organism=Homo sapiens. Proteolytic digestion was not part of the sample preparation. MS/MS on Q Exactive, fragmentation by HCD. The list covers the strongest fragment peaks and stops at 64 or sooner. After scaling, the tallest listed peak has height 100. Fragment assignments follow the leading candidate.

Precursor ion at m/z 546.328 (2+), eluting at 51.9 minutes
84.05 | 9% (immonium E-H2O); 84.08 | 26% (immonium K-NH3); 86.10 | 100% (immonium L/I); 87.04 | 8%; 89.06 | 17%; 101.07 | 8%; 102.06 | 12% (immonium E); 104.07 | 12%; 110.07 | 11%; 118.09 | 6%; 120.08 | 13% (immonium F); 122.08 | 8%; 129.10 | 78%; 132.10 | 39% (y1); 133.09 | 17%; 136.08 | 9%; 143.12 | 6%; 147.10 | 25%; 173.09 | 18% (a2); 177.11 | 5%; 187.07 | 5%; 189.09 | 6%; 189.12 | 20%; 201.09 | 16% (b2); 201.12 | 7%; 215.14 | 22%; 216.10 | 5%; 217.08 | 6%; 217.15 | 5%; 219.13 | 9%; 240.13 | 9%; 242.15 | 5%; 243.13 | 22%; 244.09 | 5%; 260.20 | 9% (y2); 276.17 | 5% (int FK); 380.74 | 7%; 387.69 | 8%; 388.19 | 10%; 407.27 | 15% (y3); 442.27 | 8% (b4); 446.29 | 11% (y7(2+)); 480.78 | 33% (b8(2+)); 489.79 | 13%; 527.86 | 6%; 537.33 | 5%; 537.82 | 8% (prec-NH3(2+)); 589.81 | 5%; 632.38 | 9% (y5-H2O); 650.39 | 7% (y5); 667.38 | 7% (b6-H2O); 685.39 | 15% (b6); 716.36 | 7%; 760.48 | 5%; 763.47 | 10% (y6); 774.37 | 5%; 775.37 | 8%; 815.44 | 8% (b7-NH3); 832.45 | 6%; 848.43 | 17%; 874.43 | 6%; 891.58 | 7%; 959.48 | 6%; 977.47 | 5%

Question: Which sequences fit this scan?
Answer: AEKLKDFKI (confident, 99%)